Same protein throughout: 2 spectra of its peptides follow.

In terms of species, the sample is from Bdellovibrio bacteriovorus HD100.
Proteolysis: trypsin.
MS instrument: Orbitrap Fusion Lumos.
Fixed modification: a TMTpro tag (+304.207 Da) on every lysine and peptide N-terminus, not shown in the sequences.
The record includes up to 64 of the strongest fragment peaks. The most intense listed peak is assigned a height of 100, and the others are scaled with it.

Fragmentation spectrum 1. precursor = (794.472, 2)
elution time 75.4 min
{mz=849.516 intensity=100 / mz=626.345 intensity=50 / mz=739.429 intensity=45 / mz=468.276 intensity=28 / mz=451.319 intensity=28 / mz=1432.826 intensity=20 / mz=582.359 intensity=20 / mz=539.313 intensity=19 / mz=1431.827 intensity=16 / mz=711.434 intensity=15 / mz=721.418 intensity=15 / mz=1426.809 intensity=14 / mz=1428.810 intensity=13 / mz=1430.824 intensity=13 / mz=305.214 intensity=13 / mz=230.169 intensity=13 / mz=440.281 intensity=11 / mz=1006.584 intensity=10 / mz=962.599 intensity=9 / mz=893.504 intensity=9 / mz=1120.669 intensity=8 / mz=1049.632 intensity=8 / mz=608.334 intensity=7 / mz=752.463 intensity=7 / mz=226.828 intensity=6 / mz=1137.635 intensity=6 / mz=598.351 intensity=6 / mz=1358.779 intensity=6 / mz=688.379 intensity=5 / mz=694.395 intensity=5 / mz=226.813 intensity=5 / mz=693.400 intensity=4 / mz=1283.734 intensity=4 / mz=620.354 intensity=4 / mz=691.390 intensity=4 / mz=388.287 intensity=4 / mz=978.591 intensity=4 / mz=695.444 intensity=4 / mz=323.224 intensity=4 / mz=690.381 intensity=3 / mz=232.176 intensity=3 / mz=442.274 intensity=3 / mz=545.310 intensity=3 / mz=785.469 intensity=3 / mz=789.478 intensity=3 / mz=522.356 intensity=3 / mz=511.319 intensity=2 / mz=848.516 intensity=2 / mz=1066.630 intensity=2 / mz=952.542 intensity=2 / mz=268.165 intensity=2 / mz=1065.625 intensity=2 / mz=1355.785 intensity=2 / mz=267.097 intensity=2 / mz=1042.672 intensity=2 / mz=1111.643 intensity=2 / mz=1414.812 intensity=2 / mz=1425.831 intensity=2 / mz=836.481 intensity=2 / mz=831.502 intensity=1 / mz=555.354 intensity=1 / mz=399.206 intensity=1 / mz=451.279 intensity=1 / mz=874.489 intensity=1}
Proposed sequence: YASLPGIMK (99%)
Annotated peaks:
y1: 451.319
y2: 582.359
y3: 695.444
y4: 752.463
y5: 849.516
y6: 962.599
y7: 1049.632
y8: 1120.669
b1: 468.276
b2: 539.313
b3: 626.345
b4: 739.429
b5: 836.481
b6: 893.504
b7: 1006.584
b8: 1137.635
b3-18: 608.334
b4-18: 721.418
a1: 440.281
a2: 511.319
a3: 598.351
a4: 711.434
a7: 978.591
parent-18^2+: 785.469
int(LPG): 268.165
int(PGIM): 399.206
cleaved tag: 305.214

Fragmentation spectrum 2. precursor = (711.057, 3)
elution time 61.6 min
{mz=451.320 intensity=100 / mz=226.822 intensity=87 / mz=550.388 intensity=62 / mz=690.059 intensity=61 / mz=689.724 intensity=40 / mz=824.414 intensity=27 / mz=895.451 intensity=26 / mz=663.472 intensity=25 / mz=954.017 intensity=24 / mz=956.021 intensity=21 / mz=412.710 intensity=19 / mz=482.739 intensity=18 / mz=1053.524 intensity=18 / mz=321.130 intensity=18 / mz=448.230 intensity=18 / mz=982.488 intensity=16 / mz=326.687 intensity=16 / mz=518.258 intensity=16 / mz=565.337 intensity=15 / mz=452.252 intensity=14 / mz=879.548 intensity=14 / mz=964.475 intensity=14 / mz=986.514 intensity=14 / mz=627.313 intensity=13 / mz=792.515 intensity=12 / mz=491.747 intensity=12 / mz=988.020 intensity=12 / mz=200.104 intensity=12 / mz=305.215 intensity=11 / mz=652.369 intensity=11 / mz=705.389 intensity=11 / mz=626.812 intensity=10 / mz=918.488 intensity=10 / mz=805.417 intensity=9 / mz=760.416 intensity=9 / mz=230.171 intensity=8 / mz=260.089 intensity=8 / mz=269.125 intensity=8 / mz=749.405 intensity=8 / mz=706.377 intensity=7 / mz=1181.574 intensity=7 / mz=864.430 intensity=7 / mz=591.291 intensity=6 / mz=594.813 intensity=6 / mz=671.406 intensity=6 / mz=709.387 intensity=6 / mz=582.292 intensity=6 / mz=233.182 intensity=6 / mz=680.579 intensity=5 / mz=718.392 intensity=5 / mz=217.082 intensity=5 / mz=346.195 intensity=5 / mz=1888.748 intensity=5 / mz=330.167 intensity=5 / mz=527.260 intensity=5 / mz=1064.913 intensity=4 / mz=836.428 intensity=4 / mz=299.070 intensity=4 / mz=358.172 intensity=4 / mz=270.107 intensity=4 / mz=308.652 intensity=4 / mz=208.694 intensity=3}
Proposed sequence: M[Oxidation]LSGDASAQASELVK (99%)
Annotated peaks:
y1: 451.320
y2: 550.388
y3: 663.472
y4: 792.515
y5: 879.548
b1: 452.252
b2: 565.337
b3: 652.369
b4: 709.387
b5: 824.414
b6: 895.451
b7: 982.488
b8: 1053.524
b9: 1181.574
b5-64: 760.416
b7-64: 918.488
b7-18: 964.475
parent-64^3+: 689.724
int(SGD): 260.089
int(SEL): 330.167
int(ASAQ): 358.172
cleaved tag: 305.215
parent-64^3+ iso1: 690.059

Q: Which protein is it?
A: Electron transfer flavoprotein subunit beta (etfB, Q6MRQ2).

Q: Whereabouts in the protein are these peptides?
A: YASLPGIMK (187-195), MLSGDASAQASELVK (234-248).

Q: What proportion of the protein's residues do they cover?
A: Residues covered: 24; residues in the protein: 257; coverage: 9%.